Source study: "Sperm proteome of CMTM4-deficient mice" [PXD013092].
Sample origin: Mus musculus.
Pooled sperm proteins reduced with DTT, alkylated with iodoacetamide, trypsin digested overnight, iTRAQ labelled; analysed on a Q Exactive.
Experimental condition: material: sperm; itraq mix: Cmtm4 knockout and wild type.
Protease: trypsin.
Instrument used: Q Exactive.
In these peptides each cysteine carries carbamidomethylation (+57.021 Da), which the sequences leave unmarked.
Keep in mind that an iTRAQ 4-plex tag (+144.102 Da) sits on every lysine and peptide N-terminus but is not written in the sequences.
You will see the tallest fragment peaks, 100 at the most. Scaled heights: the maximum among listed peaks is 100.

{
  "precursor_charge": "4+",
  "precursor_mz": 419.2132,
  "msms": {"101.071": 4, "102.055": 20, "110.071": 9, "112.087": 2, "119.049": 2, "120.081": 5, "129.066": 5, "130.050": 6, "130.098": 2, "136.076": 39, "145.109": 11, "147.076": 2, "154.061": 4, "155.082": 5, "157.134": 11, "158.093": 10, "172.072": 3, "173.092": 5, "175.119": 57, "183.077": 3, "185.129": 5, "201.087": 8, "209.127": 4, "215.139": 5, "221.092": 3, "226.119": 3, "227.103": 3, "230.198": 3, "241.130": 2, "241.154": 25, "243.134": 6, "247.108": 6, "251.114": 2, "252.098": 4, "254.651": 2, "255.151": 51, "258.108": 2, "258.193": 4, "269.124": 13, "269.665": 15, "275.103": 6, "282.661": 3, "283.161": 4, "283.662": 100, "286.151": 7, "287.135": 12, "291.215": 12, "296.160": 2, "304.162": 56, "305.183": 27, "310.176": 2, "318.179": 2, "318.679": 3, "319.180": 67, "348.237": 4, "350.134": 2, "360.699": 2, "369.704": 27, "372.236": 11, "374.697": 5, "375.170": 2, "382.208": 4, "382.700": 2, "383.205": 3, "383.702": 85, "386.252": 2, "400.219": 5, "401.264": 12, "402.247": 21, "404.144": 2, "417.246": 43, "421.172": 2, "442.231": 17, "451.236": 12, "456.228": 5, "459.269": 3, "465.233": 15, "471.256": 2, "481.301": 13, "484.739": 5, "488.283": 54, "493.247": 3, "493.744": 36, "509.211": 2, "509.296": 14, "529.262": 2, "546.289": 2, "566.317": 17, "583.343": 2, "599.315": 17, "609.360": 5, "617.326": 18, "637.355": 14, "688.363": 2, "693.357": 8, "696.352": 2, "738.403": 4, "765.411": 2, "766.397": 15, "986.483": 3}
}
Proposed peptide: IGGHGAEYGAEALER (confidence 99%)
Elemental formula: C69[13C]3H112N21[15N]O24 | Theoretical neutral mass: 1672.8291 Da | Precursor mass error: -3.2 ppm | Matched intensity: 75% | Bond coverage: 13 of 14 | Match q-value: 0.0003 | Measured neutral mass: 1672.824 Da | Order not shown by the fragments: none
Fragment ions: 175.119: y1, 304.162: y2, 417.246: y3, 209.127: y3²⁺, 488.283: y4, 617.326: y5, 688.363: y6, 258.193: b1, 372.236: b3, 509.296: b4, 255.151: b4²⁺, 566.317: b5, 283.662: b5²⁺, 637.355: b6, 319.180: b6²⁺, 766.397: b7, 383.702: b7²⁺, 465.233: b8²⁺, 986.483: b9, 493.744: b9²⁺, 529.262: b10²⁺, 158.093: y1-NH3, 286.151: y2-H2O, 287.135: y2-NH3, 400.219: y3-NH3, 471.256: y4-NH3, 599.315: y5-H2O, 310.176: b6-H2O²⁺, 374.697: b7-H2O²⁺, 456.228: b8-H2O²⁺, 484.739: b9-H2O²⁺, 230.198: a1, 481.301: a4, 609.360: a6, 738.403: a7, 101.071: int GA-CO, 129.066: int GA, 157.134: int AL-CO, 173.092: int AE-CO, 183.077: int AE-H2O, 185.129: int AL, 201.087: int AE, 215.139: int LE-CO, 221.092: int YG, 243.134: int LE, 258.108: int GAE, 350.134: int EYG, 421.172: int GAEY, 102.055: E immonium, 110.071: H immonium, 112.087: R-NH3 immonium, 136.076: Y immonium, 145.109: intact tag